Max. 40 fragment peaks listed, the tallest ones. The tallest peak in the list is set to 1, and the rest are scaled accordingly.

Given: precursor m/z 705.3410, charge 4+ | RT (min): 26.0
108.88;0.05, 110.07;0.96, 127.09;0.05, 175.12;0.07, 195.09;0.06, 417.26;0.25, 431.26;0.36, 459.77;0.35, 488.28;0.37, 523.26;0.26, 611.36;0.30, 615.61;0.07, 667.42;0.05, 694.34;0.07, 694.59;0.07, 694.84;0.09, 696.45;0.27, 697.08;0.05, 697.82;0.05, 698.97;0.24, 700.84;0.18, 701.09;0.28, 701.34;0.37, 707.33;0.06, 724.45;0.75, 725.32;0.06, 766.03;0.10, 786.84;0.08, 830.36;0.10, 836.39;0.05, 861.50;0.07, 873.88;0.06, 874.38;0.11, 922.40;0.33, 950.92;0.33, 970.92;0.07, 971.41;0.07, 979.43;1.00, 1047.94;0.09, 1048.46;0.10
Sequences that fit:
1. [Carbamidomethyl]-RVLGQLHGGPSSC[Carbamidomethyl]SATGTNRSDQYGR [0.35]
Peaks accounted for:
ion	m/z
y(19) 2+	979.43
imm H	110.07
b(6)	724.45
precursor-NH3 4+ isotope	701.34
b(9) 2+	488.28
b(7) 2+	431.26
b(8) 2+	459.77
y(17) 2+	922.40
y(18) 2+	950.92
b(5)	611.36
precursor-NH3 4+	701.09
a(6)	696.45
y(4)	523.26
y(20) 3+	698.97
precursor-H2O 4+	700.84
y(16) 2+ isotope	874.38
b(22) 3+	766.03
y(15) 2+	830.36
y(1)	175.12
b(7)	861.50
HG internal	195.09
y(6)	725.32
y(16) 2+	873.88
y(13)-H2O 2+	697.82

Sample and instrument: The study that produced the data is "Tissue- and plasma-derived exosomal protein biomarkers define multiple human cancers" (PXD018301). Species in the dataset: Homo sapiens and Mus musculus. Cleaved with trypsin. Tandem mass spectra were obtained by HCD.